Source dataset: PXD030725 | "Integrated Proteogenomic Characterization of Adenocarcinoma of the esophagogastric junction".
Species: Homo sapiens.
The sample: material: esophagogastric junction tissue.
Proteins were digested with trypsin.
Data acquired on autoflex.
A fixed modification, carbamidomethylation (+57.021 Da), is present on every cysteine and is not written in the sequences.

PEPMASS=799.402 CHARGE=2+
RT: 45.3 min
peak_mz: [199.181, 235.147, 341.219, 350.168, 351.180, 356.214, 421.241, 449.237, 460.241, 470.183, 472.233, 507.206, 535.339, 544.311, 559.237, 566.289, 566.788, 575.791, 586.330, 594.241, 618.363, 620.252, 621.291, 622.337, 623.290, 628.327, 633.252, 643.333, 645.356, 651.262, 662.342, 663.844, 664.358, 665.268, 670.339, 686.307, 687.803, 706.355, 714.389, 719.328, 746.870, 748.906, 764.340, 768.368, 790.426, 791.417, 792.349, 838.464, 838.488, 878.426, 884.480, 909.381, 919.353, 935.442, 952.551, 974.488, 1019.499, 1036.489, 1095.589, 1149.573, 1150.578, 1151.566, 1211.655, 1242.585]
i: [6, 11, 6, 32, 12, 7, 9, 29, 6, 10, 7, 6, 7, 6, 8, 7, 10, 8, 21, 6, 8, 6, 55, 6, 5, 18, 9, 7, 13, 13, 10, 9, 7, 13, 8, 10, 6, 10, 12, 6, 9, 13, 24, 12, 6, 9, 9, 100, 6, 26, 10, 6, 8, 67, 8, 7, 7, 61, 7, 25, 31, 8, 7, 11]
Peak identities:
350.168  b3
421.241  a4
449.237  b4
544.311  b5-H2O
566.289  y11-H2O++
566.788  y11-H2O++ 13C
645.356  b6-H2O
662.342  y6
706.355  y13++
878.426  y8
935.442  y9
1036.489  y10
1149.573  y11
1150.578  y11 13C
Peptide candidates:
#1 SVYVLTGTDSETLGR (confidence 99%)
Matched intensity: 36%
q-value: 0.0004
Measured neutral mass: 1596.789 Da
Residues whose order the peaks leave open: S1-V2, T8-D9, S10-R15